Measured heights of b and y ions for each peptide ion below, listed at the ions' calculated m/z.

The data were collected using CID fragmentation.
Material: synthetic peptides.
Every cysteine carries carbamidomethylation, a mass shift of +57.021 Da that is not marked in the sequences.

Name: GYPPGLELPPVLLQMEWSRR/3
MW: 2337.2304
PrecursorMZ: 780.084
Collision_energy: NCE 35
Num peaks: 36
302.669 1 y4²⁺
318.145 1 b3
331.220 1 y2
367.191 1 y5²⁺
415.198 1 b4
418.252 1 y3
472.219 10 b5
496.740 1 y7²⁺
553.282 1 y8²⁺
585.303 4 b6
604.331 1 y4
659.358 2 y10²⁺
707.885 100 y11²⁺
714.346 4 b7
733.374 1 y5
756.411 4 y12²⁺
812.953 2 y13²⁺
827.430 1 b8
864.414 1 y6
877.475 7 y14²⁺
934.017 5 y15²⁺
962.527 2 y16²⁺
1011.054 12 y17²⁺
1021.535 1 b10
1059.580 3 y18²⁺
1082.567 1 b19²⁺
1105.557 1 y8
1218.641 1 y9
1233.688 1 b12
1317.710 1 y10
1346.772 1 b13
1414.762 1 y11
1474.830 1 b14
1624.899 1 y13
1753.942 1 y14
1867.026 1 y15

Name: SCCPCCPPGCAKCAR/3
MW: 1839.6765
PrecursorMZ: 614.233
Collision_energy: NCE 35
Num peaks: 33
175.119 1 y1
246.156 1 y2
248.070 6 b2
267.644 1 y4²⁺
303.163 1 y5²⁺
383.178 1 y6²⁺
406.187 1 y3
408.101 9 b3
411.689 1 y7²⁺
460.215 1 y8²⁺
505.153 1 b4
508.742 14 y9²⁺
588.757 4 y10²⁺
605.319 16 y5
665.184 1 b5
668.773 3 y11²⁺
717.299 100 y12²⁺
718.256 24 b12²⁺
765.349 1 y6
797.314 62 y13²⁺
798.271 18 b13²⁺
822.371 1 y7
825.215 3 b6
833.790 1 b14²⁺
877.330 1 y14²⁺
919.424 1 y8
922.267 1 b7
1016.476 1 y9
1019.320 1 b8
1076.342 1 b9
1176.507 1 y10
1236.372 1 b10
1307.409 1 b11

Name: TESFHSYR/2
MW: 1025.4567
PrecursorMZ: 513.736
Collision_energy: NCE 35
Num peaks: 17
175.119 4 y1
231.098 27 b2
281.640 16 y4²⁺
318.130 7 b3
338.182 8 y2
355.174 4 y5²⁺
398.690 83 y6²⁺
425.214 44 y3
463.212 13 y7²⁺
465.198 8 b4
562.273 54 y4
602.257 16 b5
689.289 5 b6
709.342 26 y5
796.374 100 y6
852.352 4 b7
925.416 1 y7

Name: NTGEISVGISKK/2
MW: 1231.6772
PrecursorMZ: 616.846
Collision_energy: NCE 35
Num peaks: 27
216.098 29 b2
273.119 6 b3
275.208 4 y2
316.211 1 y6²⁺
359.727 1 y7²⁺
362.240 30 y3
402.162 32 b4
416.269 3 y8²⁺
475.324 8 y4
480.790 3 y9²⁺
509.301 83 y10²⁺
515.246 13 b5
532.345 48 y5
543.793 2 b11²⁺
559.824 61 y11²⁺
602.278 8 b6
631.414 23 y6
701.346 3 b7
718.446 100 y7
758.368 3 b8
831.530 86 y8
871.452 8 b9
958.484 4 b10
960.572 19 y9
1017.594 77 y10
1086.579 10 b11
1118.642 1 y11